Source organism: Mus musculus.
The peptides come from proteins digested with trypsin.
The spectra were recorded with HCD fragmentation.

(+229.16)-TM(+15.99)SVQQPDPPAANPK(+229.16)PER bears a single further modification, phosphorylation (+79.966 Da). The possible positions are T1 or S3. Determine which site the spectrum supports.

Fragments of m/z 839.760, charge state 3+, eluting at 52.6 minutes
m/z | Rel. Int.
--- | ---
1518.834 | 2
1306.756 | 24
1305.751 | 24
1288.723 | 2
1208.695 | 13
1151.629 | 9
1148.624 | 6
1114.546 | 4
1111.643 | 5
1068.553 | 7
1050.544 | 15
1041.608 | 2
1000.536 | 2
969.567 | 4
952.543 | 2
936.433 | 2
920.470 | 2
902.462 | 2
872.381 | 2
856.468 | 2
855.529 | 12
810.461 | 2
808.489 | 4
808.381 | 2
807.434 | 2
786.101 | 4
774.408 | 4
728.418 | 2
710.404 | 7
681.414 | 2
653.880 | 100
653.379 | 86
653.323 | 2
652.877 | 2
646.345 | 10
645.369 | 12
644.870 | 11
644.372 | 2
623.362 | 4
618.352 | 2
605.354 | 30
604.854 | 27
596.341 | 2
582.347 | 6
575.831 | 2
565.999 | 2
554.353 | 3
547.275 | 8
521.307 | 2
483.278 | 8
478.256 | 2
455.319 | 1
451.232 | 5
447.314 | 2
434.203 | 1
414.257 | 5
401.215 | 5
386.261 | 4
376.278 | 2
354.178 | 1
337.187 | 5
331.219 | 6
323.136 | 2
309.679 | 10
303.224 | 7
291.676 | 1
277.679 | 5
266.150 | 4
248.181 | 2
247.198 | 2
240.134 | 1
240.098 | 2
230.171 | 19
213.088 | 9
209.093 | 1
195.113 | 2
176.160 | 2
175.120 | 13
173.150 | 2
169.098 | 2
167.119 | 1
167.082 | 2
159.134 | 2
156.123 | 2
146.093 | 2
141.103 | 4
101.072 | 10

The modification must be on S3, not on T1, to fit b1 at 331.219 and b2 at 478.256. site: S3 | peptide: (+229.16)-TM(+15.99)S(+79.97)VQQPDPPAANPK(+229.16)PER.

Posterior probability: 99%
Identified fragments:
mz,ion
101.072,imm Q
175.120,y1
230.171,tag ion
240.134,internal PAA
266.150,internal PPA
303.224,a1
331.219,b1
337.187,internal PPAA
354.178,internal QQP
401.215,y3
414.257,b2-CH4SO
451.232,internal PPAAN
478.256,b2
547.275,b3-H3PO4
596.341,y9-NH3²⁺
604.854,y9²⁺
605.354,y9²⁺+i
644.372,y10-H2O²⁺
644.870,y10-NH3²⁺
645.369,y10-NH3²⁺+i
646.345,b4-H3PO4
653.379,y10²⁺
653.880,y10²⁺+i
681.414,internal PK(+229.16)PE
774.408,b5-H3PO4
808.381,b5-CH4SO
808.489,internal PAANPK(+229.16)
855.529,y5
872.381,b5
902.462,b6-H3PO4
952.543,y6-NH3
969.567,y6
1111.643,y8
1114.546,b8-H3PO4
1208.695,y9
1288.723,y10-NH3
1305.751,y10
1306.756,y10+i